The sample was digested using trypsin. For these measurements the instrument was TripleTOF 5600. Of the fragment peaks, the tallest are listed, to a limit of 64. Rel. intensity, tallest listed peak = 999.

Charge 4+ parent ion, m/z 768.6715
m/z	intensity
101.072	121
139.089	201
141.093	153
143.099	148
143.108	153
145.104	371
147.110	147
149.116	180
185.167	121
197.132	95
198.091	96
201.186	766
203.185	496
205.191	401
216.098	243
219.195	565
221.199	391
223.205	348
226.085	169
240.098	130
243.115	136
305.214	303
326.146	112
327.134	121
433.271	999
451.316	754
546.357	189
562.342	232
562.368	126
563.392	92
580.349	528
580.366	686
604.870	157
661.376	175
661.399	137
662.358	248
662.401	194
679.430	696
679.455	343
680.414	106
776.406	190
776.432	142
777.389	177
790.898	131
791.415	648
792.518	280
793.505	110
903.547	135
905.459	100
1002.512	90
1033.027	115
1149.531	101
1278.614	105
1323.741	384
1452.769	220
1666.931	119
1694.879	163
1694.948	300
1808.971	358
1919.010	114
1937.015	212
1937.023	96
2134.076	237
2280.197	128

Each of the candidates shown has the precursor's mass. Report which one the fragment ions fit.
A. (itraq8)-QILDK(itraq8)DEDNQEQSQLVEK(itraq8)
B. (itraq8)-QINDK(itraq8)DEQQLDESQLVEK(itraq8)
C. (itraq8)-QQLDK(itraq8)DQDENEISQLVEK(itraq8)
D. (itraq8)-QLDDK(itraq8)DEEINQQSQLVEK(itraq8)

D, namely (itraq8)-QLDDK(itraq8)DEEINQQSQLVEK(itraq8). The number of matched b and y ions is 10 for A, 8 for B, 7 for C and 17 for D.

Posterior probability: 0.99
Fragment ions: 433.271 = b1, 451.316 = y1, 679.430 = y3, 580.366 = y2, 791.415 = b8++, 1323.741 = b6, 1808.971 = b10, 305.214 = tag ion, 792.518 = y4, 216.098 = internal QS, 2134.076 = b13-H2O, 562.342 = y2-H2O, 1452.769 = b7, 1937.015 = b11, 662.401 = y3-NH3, 776.406 = b4, 546.357 = b2, 661.376 = b3, 1694.879 = b9, 604.870 = b5++, 903.547 = y5-NH3, 2280.197 = b14, 101.072 = imm(Q), 1033.027 = b12++, 1919.010 = b11-H2O